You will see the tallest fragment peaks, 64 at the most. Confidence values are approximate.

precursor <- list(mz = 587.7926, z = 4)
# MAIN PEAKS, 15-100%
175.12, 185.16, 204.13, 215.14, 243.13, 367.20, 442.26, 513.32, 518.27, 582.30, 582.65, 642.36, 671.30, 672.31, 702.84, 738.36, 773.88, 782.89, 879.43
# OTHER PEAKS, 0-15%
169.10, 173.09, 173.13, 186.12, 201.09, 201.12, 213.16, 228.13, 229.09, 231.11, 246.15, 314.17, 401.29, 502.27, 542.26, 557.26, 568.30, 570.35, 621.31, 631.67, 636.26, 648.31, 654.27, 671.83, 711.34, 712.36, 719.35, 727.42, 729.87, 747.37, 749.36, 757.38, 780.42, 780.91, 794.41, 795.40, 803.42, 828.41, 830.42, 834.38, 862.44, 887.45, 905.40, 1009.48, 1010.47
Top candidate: LEAENNLAAYRQEADEATLAR
Reliability: fairly confident, 90%
Also possible: n/a
Mods: none | Molecular formula: C98H158N30O37 | Error: +0.4 ppm | Bond coverage: 8 of 20 | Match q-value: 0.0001 | Protein match: Glial fibrillary acidic protein (GFAP, P14136) | Protein's organism: Homo sapiens | Measured neutral mass: 2347.141 Da | Residues whose order the peaks leave open: L1-E2, E4-N5, A9-L19
What each peak is: 173.09 (internal-AT); 175.12 (y1); 201.09 (internal-EA); 215.14 (a2); 228.13 (internal-NL); 229.09 (internal-NN); 243.13 (b2); 246.15 (y2); 314.17 (b3); 513.32 (y5-H2O); 557.26 (b5); 621.31 (y11-H2O^2+); 642.36 (y6-H2O); 654.27 (b6-NH3); 671.30 (b6); 702.84 (y12-H2O^2+); 738.36 (y13-H2O^2+); 747.37 (y13^2+); 757.38 (y7-H2O); 773.88 (y14-H2O^2+); 782.89 (y14^2+); 828.41 (y8-H2O); 830.42 (y15-H2O^2+); 887.45 (y16-H2O^2+); 1009.48 (y18-NH3^2+)

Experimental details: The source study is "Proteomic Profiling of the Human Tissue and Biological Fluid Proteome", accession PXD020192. Source species: Homo sapiens. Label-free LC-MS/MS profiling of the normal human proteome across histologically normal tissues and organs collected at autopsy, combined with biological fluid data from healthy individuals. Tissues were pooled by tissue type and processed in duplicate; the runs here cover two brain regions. The sample: material: medulla oblongata; clinical group: normal. Enzymatic digestion was performed using trypsin. Instrument: Q Exactive HF (fragmentation by HCD).